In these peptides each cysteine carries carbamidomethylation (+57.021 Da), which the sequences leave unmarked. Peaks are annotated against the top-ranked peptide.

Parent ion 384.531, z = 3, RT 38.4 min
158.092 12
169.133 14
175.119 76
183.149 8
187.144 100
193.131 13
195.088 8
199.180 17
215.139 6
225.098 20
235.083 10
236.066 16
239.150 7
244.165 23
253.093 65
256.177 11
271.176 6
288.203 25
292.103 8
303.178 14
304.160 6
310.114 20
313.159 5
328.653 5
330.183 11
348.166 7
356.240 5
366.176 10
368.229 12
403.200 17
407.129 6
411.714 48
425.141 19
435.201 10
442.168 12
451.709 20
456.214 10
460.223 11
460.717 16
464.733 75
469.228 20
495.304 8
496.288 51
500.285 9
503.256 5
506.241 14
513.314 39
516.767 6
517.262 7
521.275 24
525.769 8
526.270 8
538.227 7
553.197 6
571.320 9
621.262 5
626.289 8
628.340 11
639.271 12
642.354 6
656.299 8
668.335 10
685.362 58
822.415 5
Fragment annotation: 175.119 = y1; 288.203 = y2; 193.131 = y3++; 513.314 = y4; 628.340 = y5; 685.362 = y6; 822.415 = y7; 411.714 = y7++; 469.228 = y8++; 525.769 = y9++; 215.139 = b2; 639.271 = b6; 158.092 = y1-NH3; 271.176 = y2-NH3; 368.229 = y3-NH3; 495.304 = y4-H2O; 496.288 = y4-NH3; 668.335 = y6-NH3; 403.200 = y7-NH3++; 460.223 = y8-H2O++; 460.717 = y8-NH3++; 516.767 = y9-H2O++; 517.262 = y9-NH3++; 506.241 = b5-H2O; 621.262 = b6-H2O; 187.144 = a2; 195.088 = internal-HG; 225.098 = internal-DH-CO; 253.093 = internal-DH; 310.114 = internal-DHG; 366.176 = internal-LDH; 425.141 = internal-DHGD; 526.270 = y9++ 13C
Interpretation: TLDHGDQPLR, secure
Calculated monoisotopic mass: 1150.5731 Da; Intensity explained: 66%; Cleavages seen: 9 of 9; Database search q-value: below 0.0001; Protein match: Hedgehog/Intein (Hint) domain-containing protein (SPO2161, Q5LRG7); Location: 189-198; Neutral mass: 1150.571 Da; Order not shown by the fragments: none
Likely also present: IRTEAAAMER/3 at m/z 383.20, with 304.160 = y2; 435.201 = y3; 500.285 = b4; 571.320 = b5; 642.354 = b6

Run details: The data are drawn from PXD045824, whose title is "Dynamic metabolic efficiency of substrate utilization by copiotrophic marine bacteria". The study covers Alteromonas macleodii and Ruegeria pomeroyi DSS-3. Recorded for this sample: strain: DSS-3; material: cells; medium: acetate. Digestion protease: trypsin. Acquisition was done on Orbitrap Fusion.